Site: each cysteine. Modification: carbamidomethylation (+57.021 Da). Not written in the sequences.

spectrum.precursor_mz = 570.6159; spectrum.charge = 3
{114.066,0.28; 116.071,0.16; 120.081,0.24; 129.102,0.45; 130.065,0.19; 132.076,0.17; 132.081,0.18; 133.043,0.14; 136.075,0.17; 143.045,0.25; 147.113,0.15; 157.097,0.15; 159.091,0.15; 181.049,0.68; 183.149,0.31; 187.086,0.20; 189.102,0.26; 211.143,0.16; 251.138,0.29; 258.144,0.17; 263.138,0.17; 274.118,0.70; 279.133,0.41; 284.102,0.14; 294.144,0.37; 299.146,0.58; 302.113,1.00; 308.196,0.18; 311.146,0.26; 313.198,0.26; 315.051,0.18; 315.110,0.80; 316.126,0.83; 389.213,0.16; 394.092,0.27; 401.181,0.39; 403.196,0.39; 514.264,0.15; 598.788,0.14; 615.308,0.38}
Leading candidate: DWVIPPINCPENQK
Certainty: fairly confident, 90%
Modifications: only the fixed ones
Theoretical neutral mass: 1708.8243 Da
Intensity explained: 34%
Bonds covered: 6 of 13
From protein: Cadherin-1 (Cdh1, Q9R0T4)
Residues: 159-172
Observed mass: 1708.826 Da
Residues whose order the peaks leave open: D1-W2, P5-C9, P10-E11, N12-Q13
Marked peaks: 302.11 [b2], 274.12 [a2], 129.10 [y1-18], 401.18 [b3], 615.31 [y5], 308.20 [internal IPP], 258.14 [y2-17], 389.21 [y3], 514.26 [b4], 147.11 [y1], 159.09 [immonium W], 284.10 [b2-18], 598.79 [y10^2+], 133.04 [immonium C(cam)]

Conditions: Species: Rattus norvegicus. The study defines the protein composition of scent marks deposited by female rats and compares it with voided urine and clitoral gland extracts to identify the tissue origin of scent proteins. Samples come from Brown Norway and Wistar Han laboratory females and from wild-caught females, and were analysed by label-free quantitative proteomics. Sample details: method: nanoLC-MS/MS, data-dependent acquisition, label-free. The proteins underwent trypsin digestion.